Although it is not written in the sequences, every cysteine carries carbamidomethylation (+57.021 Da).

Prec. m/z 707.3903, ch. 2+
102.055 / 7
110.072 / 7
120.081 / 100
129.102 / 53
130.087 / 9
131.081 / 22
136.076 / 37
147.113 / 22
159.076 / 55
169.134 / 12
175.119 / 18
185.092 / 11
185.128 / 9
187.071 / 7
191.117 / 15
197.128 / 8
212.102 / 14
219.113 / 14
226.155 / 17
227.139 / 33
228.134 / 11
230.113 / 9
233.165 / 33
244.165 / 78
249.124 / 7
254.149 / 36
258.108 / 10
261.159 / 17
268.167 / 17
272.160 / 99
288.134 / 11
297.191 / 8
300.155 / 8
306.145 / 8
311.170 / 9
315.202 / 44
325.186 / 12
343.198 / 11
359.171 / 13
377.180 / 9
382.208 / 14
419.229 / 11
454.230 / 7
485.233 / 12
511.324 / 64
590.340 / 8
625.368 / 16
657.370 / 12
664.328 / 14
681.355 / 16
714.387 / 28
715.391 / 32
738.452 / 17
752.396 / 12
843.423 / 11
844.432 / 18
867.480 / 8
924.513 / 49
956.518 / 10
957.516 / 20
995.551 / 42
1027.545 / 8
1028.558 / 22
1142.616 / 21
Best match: SALFAGELNPVAPK - 99%
PTMs: none
Molecular formula: C65H104N16O19
Backbone bonds with an ion: 10 of 13
Taxon: Homo sapiens
Neutral mass: 1412.766 Da
Residues whose order the peaks leave open: S1-A2, G6-E7, P10-V11
Peak identities:
102.055 / 7 imm(E)
110.072 / 7 none
120.081 / 100 imm(F)
129.102 / 53 y1-H2O
130.087 / 9 y1-NH3
131.081 / 22 a2
136.076 / 37 none
147.113 / 22 y1
159.076 / 55 b2
169.134 / 12 internal-PV-CO
175.119 / 18 none
185.092 / 11 none
185.128 / 9 internal-AL
187.071 / 7 internal-GE
191.117 / 15 internal-FA-CO
197.128 / 8 internal-PV
212.102 / 14 internal-NP
219.113 / 14 internal-FA
226.155 / 17 y2-H2O
227.139 / 33 y2-NH3
228.134 / 11 internal-LN
230.113 / 9 none
233.165 / 33 internal-LF-CO
244.165 / 78 y2
249.124 / 7 none
254.149 / 36 b3-H2O
258.108 / 10 internal-AGE
261.159 / 17 internal-LF
268.167 / 17 internal-PVA
272.160 / 99 b3
288.134 / 11 none
297.191 / 8 y3-H2O
300.155 / 8 internal-GEL
306.145 / 8 none
311.170 / 9 internal-NPV
315.202 / 44 y3
325.186 / 12 internal-LNP
343.198 / 11 none
359.171 / 13 none
377.180 / 9 none
382.208 / 14 internal-NPVA
419.229 / 11 b4
454.230 / 7 internal-ELNP
485.233 / 12 none
511.324 / 64 y5
590.340 / 8 none
625.368 / 16 y6
657.370 / 12 none
664.328 / 14 none
681.355 / 16 none
714.387 / 28 none
715.391 / 32 none
738.452 / 17 y7
752.396 / 12 none
843.423 / 11 none
844.432 / 18 none
867.480 / 8 none
924.513 / 49 y9
956.518 / 10 none
957.516 / 20 none
995.551 / 42 y10
1027.545 / 8 none
1028.558 / 22 none
1142.616 / 21 y11

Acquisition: organism=Homo sapiens. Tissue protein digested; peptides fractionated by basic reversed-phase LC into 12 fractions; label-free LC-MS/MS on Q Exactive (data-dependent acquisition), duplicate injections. The method of fragmentation was HCD.